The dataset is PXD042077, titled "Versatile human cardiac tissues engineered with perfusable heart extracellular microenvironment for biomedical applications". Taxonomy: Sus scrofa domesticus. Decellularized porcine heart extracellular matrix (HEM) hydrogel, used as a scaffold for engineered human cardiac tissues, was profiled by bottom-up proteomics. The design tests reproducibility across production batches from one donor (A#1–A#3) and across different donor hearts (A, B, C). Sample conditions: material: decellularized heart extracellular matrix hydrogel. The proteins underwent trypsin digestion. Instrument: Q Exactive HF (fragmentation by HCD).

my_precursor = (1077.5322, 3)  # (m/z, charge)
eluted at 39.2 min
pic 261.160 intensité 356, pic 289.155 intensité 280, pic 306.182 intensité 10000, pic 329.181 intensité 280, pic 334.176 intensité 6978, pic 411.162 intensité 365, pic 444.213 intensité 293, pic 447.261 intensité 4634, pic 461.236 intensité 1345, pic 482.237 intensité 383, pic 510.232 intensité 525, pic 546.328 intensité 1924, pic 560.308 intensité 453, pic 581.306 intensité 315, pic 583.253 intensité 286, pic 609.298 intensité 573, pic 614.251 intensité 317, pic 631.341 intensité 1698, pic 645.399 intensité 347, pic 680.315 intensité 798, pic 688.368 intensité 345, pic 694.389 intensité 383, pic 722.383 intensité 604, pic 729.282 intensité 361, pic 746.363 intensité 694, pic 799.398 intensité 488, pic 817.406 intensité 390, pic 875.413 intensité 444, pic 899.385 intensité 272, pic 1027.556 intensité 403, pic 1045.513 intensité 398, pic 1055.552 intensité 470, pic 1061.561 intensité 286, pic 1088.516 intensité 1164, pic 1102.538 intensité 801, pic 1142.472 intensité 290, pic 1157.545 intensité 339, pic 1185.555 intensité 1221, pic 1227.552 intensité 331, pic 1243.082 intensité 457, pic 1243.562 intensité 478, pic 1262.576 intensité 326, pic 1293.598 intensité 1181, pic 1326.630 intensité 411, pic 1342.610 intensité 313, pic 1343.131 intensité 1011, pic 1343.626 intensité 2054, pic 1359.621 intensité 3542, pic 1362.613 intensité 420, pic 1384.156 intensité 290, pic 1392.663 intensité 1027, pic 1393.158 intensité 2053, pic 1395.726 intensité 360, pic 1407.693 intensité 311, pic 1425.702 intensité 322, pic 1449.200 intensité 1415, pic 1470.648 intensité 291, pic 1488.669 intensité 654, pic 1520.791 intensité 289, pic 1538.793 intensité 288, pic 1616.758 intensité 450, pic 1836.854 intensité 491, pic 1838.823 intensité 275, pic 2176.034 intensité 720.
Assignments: 461.236 [y4], 560.308 [y5], 631.341 [y6], 746.363 [y7], 875.413 [y8], 1045.513 [y10], 1102.538 [y11], 1262.576 [y12], 1359.621 [y13], 680.315 [y13²⁺], 1488.669 [y14], 1616.758 [y15], 1836.854 [y17], 2176.034 [y20], 1088.516 [y20²⁺], 1185.555 [y22²⁺], 1293.598 [y24²⁺], 1343.131 [y25²⁺], 1392.663 [y26²⁺], 1449.200 [y27²⁺], 334.176 [b2], 447.261 [b3], 546.328 [b4], 645.399 [b5], 1055.552 [b9], 329.181 [y3-H2O], 444.213 [y4-NH3], 1470.648 [y14-H2O], 1384.156 [y26-NH3²⁺], 306.182 [a2], 1027.556 [a9], 411.162 [internal TDGH], 688.368 [internal PLEGYK], 1343.626 [y25²⁺ iso1], 1393.158 [y26²⁺ iso1]
Putative peptide: (cam)-YLIVVTDGHPLEGYKEPC(cam)GGLEDAVNEAK (prob. 0.70)
Measured neutral mass: 3229.575 Da